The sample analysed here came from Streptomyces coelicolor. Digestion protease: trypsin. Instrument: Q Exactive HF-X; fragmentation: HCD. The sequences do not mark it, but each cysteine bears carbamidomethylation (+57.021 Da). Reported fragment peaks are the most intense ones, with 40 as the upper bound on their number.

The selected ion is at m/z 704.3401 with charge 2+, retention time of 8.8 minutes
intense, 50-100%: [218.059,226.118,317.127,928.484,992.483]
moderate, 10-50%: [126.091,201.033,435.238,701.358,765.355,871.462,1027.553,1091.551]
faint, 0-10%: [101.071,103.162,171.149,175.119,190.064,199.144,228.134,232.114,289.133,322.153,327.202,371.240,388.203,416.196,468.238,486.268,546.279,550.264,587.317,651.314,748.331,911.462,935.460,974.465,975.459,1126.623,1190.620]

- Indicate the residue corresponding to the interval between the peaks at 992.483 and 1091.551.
  Observed difference: 99.068. Matching residue: valine (V). Residue mass: 99.068.

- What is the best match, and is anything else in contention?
  GCVVGK(ac)NTDIM(ox)R
Estimated confidence: confident
Not ruled out: none found

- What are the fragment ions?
  126.091 [immonium K(ac)-NH3]; 171.149 [internal-VV-CO]; 175.119 [y1]; 190.064 [a2]; 199.144 [internal-VV]; 218.059 [b2]; 228.134 [internal-GK(ac)]; 289.133 [a3]; 317.127 [b3]; 322.153 [y2]; 327.202 [internal-VGK(ac)]; 371.240 [y3-CH4SO]; 388.203 [a4]; 416.196 [b4]; 435.238 [y3]; 468.238 [y7 2+]; 486.268 [y4-CH4SO]; 546.279 [y9 2+]; 550.264 [y4]; 587.317 [y5-CH4SO]; 651.314 [y5]; 701.358 [y6-CH4SO]; 748.331 [y6-NH3]; 765.355 [y6]; 871.462 [y7-CH4SO]; 928.484 [y8-CH4SO]; 935.460 [y7]; 974.465 [y8-H2O]; 975.459 [y8-NH3]; 992.483 [y8]; 1027.553 [y9-CH4SO]; 1091.551 [y9]; 1126.623 [y10-CH4SO]; 1190.620 [y10]

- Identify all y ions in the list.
  y1, y2, y3, y4, y5, y6, y7, y8, y9 and y10.

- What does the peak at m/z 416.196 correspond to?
  The peak at m/z 416.196 comes from b4, that is, the first 4 residues (GCVV), charge 1+.